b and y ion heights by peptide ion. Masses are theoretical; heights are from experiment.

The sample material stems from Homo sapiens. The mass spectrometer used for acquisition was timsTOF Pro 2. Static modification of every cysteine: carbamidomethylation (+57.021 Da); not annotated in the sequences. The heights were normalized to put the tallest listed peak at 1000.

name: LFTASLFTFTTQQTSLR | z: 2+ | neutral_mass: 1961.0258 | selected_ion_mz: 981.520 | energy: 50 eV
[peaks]
362.207 / 639 [b3]
375.235 / 928 [y3]
433.245 / 680 [b4]
520.277 / 516 [b5]
604.341 / 752 [y5]
633.361 / 1000 [b6]
732.400 / 330 [y6]
780.429 / 649 [b7]
833.448 / 794 [y7]
934.495 / 691 [y8]
1081.564 / 402 [y9]
1182.611 / 752 [y10]
1329.680 / 289 [y11]

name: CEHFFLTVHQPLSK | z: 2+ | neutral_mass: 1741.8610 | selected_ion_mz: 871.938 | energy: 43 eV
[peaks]
347.229 / 516 [y3]
427.139 / 677 [b3]
444.282 / 831 [y4]
572.340 / 395 [y5]
574.208 / 1000 [b4]
709.399 / 379 [y6]
721.276 / 782 [b5]
808.468 / 476 [y7]
834.360 / 524 [b6]
909.515 / 693 [y8]
1022.599 / 661 [y9]
1034.476 / 427 [b8]
1169.668 / 936 [y10]
1171.535 / 387 [b9]
1299.594 / 258 [b10]
1316.736 / 419 [y11]

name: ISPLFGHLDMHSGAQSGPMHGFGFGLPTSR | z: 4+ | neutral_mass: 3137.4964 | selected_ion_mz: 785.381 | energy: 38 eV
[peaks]
460.251 / 246 [y4]
588.301 / 358 [y11²⁺]
630.357 / 720 [y6]
702.348 / 297 [y13²⁺]
732.359 / 539 [b14²⁺]
752.409 / 233 [b7]
774.375 / 362 [y15²⁺]
777.425 / 323 [y7]
834.447 / 1000 [y8]
902.433 / 715 [y18²⁺]
945.949 / 875 [y19²⁺]
980.520 / 427 [b9]
981.515 / 172 [y9]
1014.479 / 599 [y20²⁺]
1038.537 / 629 [y10]
1079.999 / 332 [y21²⁺]
1111.560 / 293 [b10]
1137.513 / 573 [y22²⁺]
1175.596 / 121 [y11]
1194.055 / 371 [y23²⁺]
1291.095 / 228 [y25²⁺]

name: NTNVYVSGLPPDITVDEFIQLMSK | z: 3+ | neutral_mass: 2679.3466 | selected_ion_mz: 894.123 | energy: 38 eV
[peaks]
330.141 / 428 [b3]
429.209 / 514 [b4]
478.269 / 550 [y4]
592.273 / 543 [b5]
605.313 / 564 [y10²⁺]
606.328 / 428 [y5]
655.837 / 557 [y11²⁺]
691.341 / 1000 [b6]
712.379 / 521 [y12²⁺]
719.412 / 622 [y6]
778.373 / 229 [b7]
818.419 / 557 [y14²⁺]
835.394 / 564 [b8]
866.480 / 807 [y7]
866.945 / 993 [y15²⁺]
948.479 / 607 [b9]
951.998 / 586 [y17²⁺]
995.514 / 279 [y18²⁺]
995.523 / 179 [y8]
1045.048 / 486 [y19²⁺]
1045.531 / 186 [b10]
1110.550 / 771 [y9]
1126.580 / 779 [y20²⁺]
1176.114 / 593 [y21²⁺]
1209.618 / 593 [y10]
1257.611 / 571 [b12]
1310.666 / 286 [y11]

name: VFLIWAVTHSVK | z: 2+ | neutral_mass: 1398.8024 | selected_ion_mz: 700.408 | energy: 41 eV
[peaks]
247.144 / 200 [b2]
333.213 / 133 [y3]
360.228 / 408 [b3]
470.272 / 287 [y4]
473.312 / 96 [b4]
571.320 / 374 [y5]
659.392 / 152 [b5]
670.388 / 196 [y6]
730.429 / 111 [b6]
741.425 / 643 [y7]
829.497 / 57 [b7]
927.505 / 1000 [y8]
930.545 / 167 [b8]
1040.589 / 466 [y9]
1153.673 / 221 [y10]
1154.636 / 88 [b10]
1300.741 / 123 [y11]

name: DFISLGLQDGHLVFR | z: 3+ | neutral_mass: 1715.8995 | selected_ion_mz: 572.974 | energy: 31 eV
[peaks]
322.187 / 593 [y2]
421.256 / 253 [y3]
534.340 / 231 [y4]
571.309 / 448 [y10²⁺]
627.851 / 529 [y11²⁺]
671.367 / 1000 [y12²⁺]
728.420 / 380 [y6]
843.447 / 534 [y7]
971.506 / 149 [y8]
1141.611 / 339 [y10]

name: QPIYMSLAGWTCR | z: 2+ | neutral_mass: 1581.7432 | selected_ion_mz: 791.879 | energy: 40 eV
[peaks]
335.150 / 234 [y2]
339.203 / 140 [b3]
436.197 / 110 [y3]
502.266 / 169 [b4]
622.277 / 220 [y4]
633.307 / 285 [b5]
679.298 / 621 [y5]
720.339 / 314 [b6]
750.335 / 1000 [y6]
833.423 / 161 [b7]
863.419 / 503 [y7]
904.460 / 183 [b8]
950.451 / 898 [y8]
961.481 / 204 [b9]
1081.492 / 269 [y9]
1244.555 / 153 [y10]
1357.639 / 164 [y11]

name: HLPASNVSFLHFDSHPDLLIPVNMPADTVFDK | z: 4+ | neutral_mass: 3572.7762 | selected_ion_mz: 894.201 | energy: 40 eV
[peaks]
251.150 / 302 [b2]
348.203 / 272 [b3]
409.208 / 262 [y3]
446.724 / 369 [y8²⁺]
506.272 / 150 [b5]
508.277 / 505 [y4]
533.788 / 329 [b10²⁺]
569.266 / 412 [y10²⁺]
609.324 / 213 [y5]
620.315 / 326 [b6]
667.326 / 1000 [y12²⁺]
675.851 / 392 [b12²⁺]
719.383 / 209 [b7]
723.869 / 223 [y13²⁺]
724.351 / 166 [y6]
733.365 / 203 [b13²⁺]
776.881 / 332 [b14²⁺]
780.411 / 106 [y14²⁺]
795.388 / 166 [y7]
806.416 / 246 [b8]
845.410 / 312 [b15²⁺]
892.441 / 768 [y8]
894.466 / 558 [y16²⁺]
942.992 / 332 [y17²⁺]
951.450 / 306 [b17²⁺]
953.484 / 73 [b9]
1023.482 / 229 [y9]
1055.038 / 259 [y19²⁺]
1064.534 / 711 [b19²⁺]
1066.568 / 243 [b10]
1121.076 / 458 [b20²⁺]
1137.525 / 216 [y10]
1203.627 / 409 [b11]
1219.137 / 269 [b22²⁺]
1236.593 / 183 [y11]
1276.158 / 302 [b23²⁺]
1333.646 / 120 [y12]
1552.754 / 219 [b14]

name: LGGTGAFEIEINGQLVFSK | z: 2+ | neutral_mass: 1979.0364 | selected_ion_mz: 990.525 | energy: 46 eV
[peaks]
329.182 / 1000 [b4]
381.213 / 463 [y3]
593.366 / 639 [y5]
604.309 / 481 [b7]
733.352 / 454 [b8]
778.446 / 417 [y7]
892.489 / 565 [y8]
975.478 / 463 [b10]
1005.573 / 83 [y9]
1134.615 / 657 [y10]
1259.627 / 83 [b13]
1376.742 / 83 [y12]